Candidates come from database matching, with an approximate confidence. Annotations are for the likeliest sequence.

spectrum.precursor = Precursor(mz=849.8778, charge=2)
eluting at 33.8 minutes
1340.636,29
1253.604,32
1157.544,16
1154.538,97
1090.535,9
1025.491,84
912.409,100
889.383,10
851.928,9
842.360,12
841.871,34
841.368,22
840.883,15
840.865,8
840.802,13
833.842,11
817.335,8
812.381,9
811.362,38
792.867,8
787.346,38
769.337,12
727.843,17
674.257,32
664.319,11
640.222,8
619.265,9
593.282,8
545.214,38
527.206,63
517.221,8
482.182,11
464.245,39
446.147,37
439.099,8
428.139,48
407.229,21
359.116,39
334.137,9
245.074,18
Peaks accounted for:
- 912.409: y8
- 1154.538: y10
- 1025.491: y9
- 527.206: b5-H2O
- 428.139: b4-H2O
- 464.245: y4
- 359.116: b3
- 545.214: b5
- 811.362: y7
- 787.346: b7
- 446.147: b4
- 841.871: prec-NH3²⁺ iso1
- 1253.604: y11
- 674.257: b6
- 1340.636: y12
- 841.368: prec-NH3²⁺
- 407.229: y3
- 245.074: b2
- 727.843: y13²⁺
- 840.883: prec-H2O²⁺
- 769.337: b7-H2O
- 664.319: y6
- 1090.535: y10-CH4SO
- 517.221: a5
- 593.282: y5
Match: DENSVELTM(ox)AEGPYK
Chance of being right: 0.99
Competing matches: nothing close
PTMs: oxidation on M9 | Chemical formula: C71H111N17O29S | Explained intensity: 85% | Protein: Neutral alpha-glucosidase AB (GANAB, Q14697) | Organism: Homo sapiens | Neutral mass: 1697.741 Da | Stretches of unproven order: D1-E2, P13-K15

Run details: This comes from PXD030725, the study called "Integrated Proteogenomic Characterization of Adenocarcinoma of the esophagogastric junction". The sample under study is from Homo sapiens. Sample details: material: esophagogastric junction tissue. Digested with trypsin. The instrument in this experiment was autoflex.